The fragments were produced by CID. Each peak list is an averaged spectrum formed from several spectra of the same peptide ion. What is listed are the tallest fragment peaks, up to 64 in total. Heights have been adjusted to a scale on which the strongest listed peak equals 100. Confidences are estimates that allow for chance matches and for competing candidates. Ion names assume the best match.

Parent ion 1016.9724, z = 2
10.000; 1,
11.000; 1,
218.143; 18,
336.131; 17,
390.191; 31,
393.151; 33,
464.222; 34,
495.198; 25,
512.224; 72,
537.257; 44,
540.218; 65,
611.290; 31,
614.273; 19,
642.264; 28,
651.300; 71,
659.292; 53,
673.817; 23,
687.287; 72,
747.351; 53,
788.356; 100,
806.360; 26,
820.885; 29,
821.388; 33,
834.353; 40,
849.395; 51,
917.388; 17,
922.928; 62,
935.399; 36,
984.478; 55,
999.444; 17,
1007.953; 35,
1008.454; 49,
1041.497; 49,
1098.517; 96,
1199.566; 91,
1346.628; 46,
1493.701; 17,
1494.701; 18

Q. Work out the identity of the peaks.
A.
218.143: y2
390.191: y4
537.257: y5
651.300: y6
788.356: y7
984.478: y9
1041.497: y10
1098.517: y11
1199.566: y12
1346.628: y13
673.817: y13^2
1493.701: y14
747.351: y14^2
820.885: y15^2
849.395: y16^2
922.928: y17^2
336.131: b3
393.151: b4
540.218: b5
687.287: b6
834.353: b7
935.399: b8
917.388: b8-H2O
512.224: a5
659.292: a6
806.360: a7
1007.953: parent-H2O^2
1008.454: parent-NH3^2
821.388: y15^2 M+1
1494.701: y14 M+1

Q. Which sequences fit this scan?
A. GMFGFFFTGGPVHNFGDAK 99%

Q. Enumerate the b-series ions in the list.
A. b3, b4, b5, b6, b7 and b8.

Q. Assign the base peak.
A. The identity of the m/z 788.356 peak is y7: the last 7 residues (HNFGDAK), charge 1+.

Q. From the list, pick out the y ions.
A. y2, y4, y5, y6, y7, y9, y10, y11, y12, y13, y14, y15, y16 and y17.

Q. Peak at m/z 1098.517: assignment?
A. The ion y11 accounts for m/z 1098.517: the last 11 residues (GGPVHNFGDAK), charge 1+.